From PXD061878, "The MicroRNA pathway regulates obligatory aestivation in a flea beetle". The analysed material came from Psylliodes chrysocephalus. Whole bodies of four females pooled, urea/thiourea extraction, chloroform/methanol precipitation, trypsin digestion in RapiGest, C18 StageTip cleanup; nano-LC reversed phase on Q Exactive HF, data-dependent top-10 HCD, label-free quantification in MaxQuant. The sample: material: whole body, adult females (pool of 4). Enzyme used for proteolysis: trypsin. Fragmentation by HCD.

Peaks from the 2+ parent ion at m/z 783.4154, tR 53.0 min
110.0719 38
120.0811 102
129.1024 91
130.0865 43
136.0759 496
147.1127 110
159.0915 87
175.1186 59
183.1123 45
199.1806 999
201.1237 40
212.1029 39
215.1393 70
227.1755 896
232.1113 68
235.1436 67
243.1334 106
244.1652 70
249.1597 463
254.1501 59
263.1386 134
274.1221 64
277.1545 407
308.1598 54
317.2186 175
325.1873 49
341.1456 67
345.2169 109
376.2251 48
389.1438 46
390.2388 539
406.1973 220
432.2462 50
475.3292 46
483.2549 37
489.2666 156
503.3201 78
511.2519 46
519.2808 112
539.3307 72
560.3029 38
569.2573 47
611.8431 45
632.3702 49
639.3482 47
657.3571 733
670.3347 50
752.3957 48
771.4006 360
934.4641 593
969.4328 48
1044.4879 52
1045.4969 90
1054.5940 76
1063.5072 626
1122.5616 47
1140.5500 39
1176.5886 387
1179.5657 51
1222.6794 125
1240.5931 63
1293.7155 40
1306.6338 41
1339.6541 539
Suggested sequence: IIYLEYNPAGN(deam)GIK (prob. 0.99)
Mods: deamidation on N11
Calculated mass: 1564.8137 Da
Mass error: +1.6 ppm
Share of listed intensity explained: 82%
Cleavages seen: 12 of 13
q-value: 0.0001
Protein: Cytosol aminopeptidase domain-containing protein (PSYICH_LOCUS10985, A0A9P0D4G5)
Peak assignments:
110.0719 38 ?
120.0811 102 ?
129.1024 91 y(1)-H2O
130.0865 43 y(1)-NH3
136.0759 496 Imm-Y
147.1127 110 y(1)
159.0915 87 ?
175.1186 59 ?
183.1123 45 ?
199.1806 999 a(2)
201.1237 40 ?
212.1029 39 internal-NP
215.1393 70 internal-LE-CO
227.1755 896 b(2)
232.1113 68 ?
235.1436 67 ?
243.1334 106 internal-LE
244.1652 70 ?
249.1597 463 internal-IY-CO
254.1501 59 ?
263.1386 134 ?
274.1221 64 ?
277.1545 407 internal-IY
308.1598 54 ?
317.2186 175 y(3)
325.1873 49 ?
341.1456 67 internal-PAGN(deam)
345.2169 109 ?
376.2251 48 ?
389.1438 46 ?
390.2388 539 b(3)
406.1973 220 internal-YLE
432.2462 50 y(4)
475.3292 46 a(4)
483.2549 37 ?
489.2666 156 y(5)
503.3201 78 b(4)
511.2519 46 internal-PAGN(deam)GI
519.2808 112 internal-IYLE
539.3307 72 ?
560.3029 38 y(6)
569.2573 47 internal-YLEY
611.8431 45 ?
632.3702 49 b(5)
639.3482 47 ?
657.3571 733 y(7)
670.3347 50 y(12)^2
752.3957 48 ?
771.4006 360 y(8)
934.4641 593 y(9)
969.4328 48 ?
1044.4879 52 ?
1045.4969 90 y(10)-H2O
1054.5940 76 ?
1063.5072 626 y(10)
1122.5616 47 ?
1140.5500 39 ?
1176.5886 387 y(11)
1179.5657 51 ?
1222.6794 125 ?
1240.5931 63 ?
1293.7155 40 ?
1306.6338 41 b(12)
1339.6541 539 y(12)